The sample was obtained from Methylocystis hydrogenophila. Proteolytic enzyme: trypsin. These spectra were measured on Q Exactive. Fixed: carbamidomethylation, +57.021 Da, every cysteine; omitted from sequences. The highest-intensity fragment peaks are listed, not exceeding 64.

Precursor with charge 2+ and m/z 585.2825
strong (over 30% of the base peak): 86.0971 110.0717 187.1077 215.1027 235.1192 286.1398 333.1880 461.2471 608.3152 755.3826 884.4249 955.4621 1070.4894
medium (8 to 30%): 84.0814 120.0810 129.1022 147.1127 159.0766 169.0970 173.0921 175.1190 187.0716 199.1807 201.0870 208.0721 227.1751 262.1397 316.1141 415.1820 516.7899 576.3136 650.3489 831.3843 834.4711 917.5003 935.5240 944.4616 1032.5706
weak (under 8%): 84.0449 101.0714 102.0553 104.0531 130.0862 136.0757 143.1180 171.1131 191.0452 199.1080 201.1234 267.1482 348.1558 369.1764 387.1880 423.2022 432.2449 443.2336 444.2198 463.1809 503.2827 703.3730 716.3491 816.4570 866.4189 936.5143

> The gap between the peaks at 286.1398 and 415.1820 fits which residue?
The residue mass of glutamate (E) is 129.0426, which matches the gap of 129.0422.

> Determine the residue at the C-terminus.
Residue: arginine (R).

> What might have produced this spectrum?
1. VDAEFFQGTR, 0.99

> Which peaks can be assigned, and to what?
84.0449 imm E-H2O; 101.0714 imm Q; 102.0553 imm E; 120.0810 imm F; 159.0766 internal GT; 173.0921 internal AE-CO; 175.1190 y1; 187.0716 internal DA; 187.1077 a2; 201.0870 internal AE; 215.1027 b2; 286.1398 b3; 316.1141 internal DAE; 333.1880 y3; 348.1558 internal AEF; 387.1880 a4; 415.1820 b4; 423.2022 internal FFQ; 443.2336 y4-H2O; 444.2198 y4-NH3; 461.2471 y4; 463.1809 internal DAEF; 608.3152 y5; 755.3826 y6; 866.4189 y7-H2O; 884.4249 y7; 955.4621 y8; 1070.4894 y9
Likely also present: HPTAIFAGLDK (2+, m/z 585.32): 147.1127 y1; 235.1192 b2; 262.1397 y2; 432.2449 y4; 503.2827 y5; 650.3489 y6; 834.4711 y8; 935.5240 y9; 1032.5706 y10